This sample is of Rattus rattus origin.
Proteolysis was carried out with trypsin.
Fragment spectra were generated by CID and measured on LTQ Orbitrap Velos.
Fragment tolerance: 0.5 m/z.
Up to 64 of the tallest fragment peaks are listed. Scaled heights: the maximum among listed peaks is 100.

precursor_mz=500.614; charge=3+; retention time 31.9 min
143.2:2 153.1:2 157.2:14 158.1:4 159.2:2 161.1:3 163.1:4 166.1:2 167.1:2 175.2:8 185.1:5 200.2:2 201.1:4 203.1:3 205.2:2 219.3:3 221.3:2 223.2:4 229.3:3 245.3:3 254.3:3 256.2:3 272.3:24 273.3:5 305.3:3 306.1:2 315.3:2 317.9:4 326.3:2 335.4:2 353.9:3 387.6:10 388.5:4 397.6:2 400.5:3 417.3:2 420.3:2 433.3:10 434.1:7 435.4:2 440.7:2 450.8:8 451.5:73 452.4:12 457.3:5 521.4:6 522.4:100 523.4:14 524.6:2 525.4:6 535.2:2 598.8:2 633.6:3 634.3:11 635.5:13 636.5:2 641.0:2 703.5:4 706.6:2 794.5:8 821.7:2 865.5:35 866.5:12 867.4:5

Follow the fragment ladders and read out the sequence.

Precursor m/z 500.614 at 3+ works out to 1498.820 Da neutral mass.

y series, C-terminal residue first, counted from water plus a proton (19.018):
y1 451.5: +432.5 = K(+304.21)
y2 522.4: +70.9 = A
y3 635.5: +113.1 = L/I
y4 706.6: +71.1 = A
From the final y ion to the whole peptide (MH+): 793.2 = possibly G + K(+304.21), after taking off the terminal +304.21 (order not shown)

b series, N-terminal end first, starting from the mass of a proton (1.007):
b1 420.3: +419.3 = D with the terminal +304.21
b3 634.3: +214.0 = possibly D + V, or L/I + T (order not shown)
b4 794.5: +160.2 = C(+57.02)
b5 865.5: +71.0 = A
(MH+ - H2O) less the final b ion: 616.3 = a gap that this step does not resolve

Together the steps give (itraq8)-D(214.0 Da)C(cam)ALAK(itraq8), with each open stretch written as its mass. L stands for leucine or isoleucine, which have the same mass.

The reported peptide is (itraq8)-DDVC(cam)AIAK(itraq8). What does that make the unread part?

DV accounts for the 214.0 gap (calc. 214.095).
Total: 1498.827 Da calculated, 1498.820 Da from the precursor.

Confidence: near certain, 99%
Identified fragments:
522.4  y2
451.5  y1
865.5  b5
523.4  y2 13C
635.5  y3
452.4  y1 13C
634.3  b3
433.3  b5++ or y1-H2O
794.5  b4
525.4  b7++
353.9  y4++
636.5  y3 13C
420.3  b1
706.6  y4